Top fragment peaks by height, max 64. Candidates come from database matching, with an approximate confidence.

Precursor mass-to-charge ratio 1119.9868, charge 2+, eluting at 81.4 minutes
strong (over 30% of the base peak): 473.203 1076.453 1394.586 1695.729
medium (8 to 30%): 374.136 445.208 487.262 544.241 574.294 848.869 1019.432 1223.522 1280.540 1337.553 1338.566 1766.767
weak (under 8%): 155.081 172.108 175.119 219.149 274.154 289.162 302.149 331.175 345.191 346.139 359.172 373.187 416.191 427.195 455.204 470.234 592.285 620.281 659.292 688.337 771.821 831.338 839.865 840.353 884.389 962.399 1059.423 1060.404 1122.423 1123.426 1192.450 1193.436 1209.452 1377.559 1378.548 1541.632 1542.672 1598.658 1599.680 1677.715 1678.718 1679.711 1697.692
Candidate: (-17.03)-QDFVAPGFGGGFGGNC(+57.02)NSPTNR
Posterior probability: 99%
Other candidates: none close
Calculated monoisotopic mass: 2237.9549 Da; Precursor error: +1.9 ppm; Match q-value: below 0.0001; Source protein: laccase (SMACR_06098, A0A8S8ZT16); Protein positions: 39-60; Precursor neutral mass: 2237.959 Da
Assignments: 1695.729: y17, 473.203: b4, 1394.586: y14, 1076.453: y10, 445.208: a4, 487.262: y4, 374.136: b3, 1280.540: y12, 574.294: y5, 1019.432: y9, 544.241: b5, 1338.566: y13 13C, 1223.522: y11, 1766.767: y18, 1337.553: y13, 155.081: PG internal, 302.149: PGF internal, 688.337: y6, 359.172: PGFG internal, 175.119: y1, 884.389: b9-H2O, 416.191: PGFGG internal, 831.338: y7-NH3, 470.234: y4-NH3, 346.139: a3, 289.162: y2, 1377.559: y14-NH3, 373.187: y3-NH3, 1677.715: y17-H2O, 1059.423: y10-NH3

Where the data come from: Organism: Sordaria macrospora. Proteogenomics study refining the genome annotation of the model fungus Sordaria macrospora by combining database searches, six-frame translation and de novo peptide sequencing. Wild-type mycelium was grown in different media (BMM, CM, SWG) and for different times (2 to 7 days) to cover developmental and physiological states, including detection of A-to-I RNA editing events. Sample details: strain: R19027 (wild type); genotype: wild type; genome: PRJNA391581; material: mycelium; time: 7 days; medium: BMM liquid medium; method: trypsin digestion, pH 8. Digestion enzyme: trypsin.